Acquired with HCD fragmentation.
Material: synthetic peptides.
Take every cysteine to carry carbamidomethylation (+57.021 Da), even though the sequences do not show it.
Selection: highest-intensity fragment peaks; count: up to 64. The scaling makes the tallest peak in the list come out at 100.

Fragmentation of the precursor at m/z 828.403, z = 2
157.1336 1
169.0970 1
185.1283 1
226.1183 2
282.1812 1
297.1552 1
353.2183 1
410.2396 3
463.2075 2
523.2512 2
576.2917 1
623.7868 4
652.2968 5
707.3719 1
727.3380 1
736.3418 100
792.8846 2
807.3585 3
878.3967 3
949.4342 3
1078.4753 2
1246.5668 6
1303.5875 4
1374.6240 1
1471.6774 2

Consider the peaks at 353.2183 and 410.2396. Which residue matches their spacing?
Peak-to-peak difference 57.0213; matches glycine (G), residue mass 57.0215.

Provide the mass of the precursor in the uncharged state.
The value is 1654.791 Da, the product of (m/z − 1.00728) and 2.

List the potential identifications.
  ALPAGPAEAACALCQR - firm

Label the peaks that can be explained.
[(157.1336, "a2"), (169.0970, "int PA"), (185.1283, "b2"), (226.1183, "int PAG"), (282.1812, "b3"), (297.1552, "int AGPA"), (353.2183, "b4"), (410.2396, "b5"), (463.2075, "y3"), (523.2512, "int PAGPAE"), (576.2917, "y4"), (623.7868, "y11^2"), (652.2968, "y12^2"), (707.3719, "b8"), (727.3380, "y14-H2O^2"), (736.3418, "y14^2"), (792.8846, "y15^2"), (807.3585, "y6"), (878.3967, "y7"), (949.4342, "y8"), (1078.4753, "y9"), (1246.5668, "y11"), (1303.5875, "y12"), (1374.6240, "y13"), (1471.6774, "y14")]

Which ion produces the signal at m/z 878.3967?
m/z 878.3967: y7, the last 7 residues (ACALCQR), charge 1+.

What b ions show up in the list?
b2, b3, b4, b5 and b8.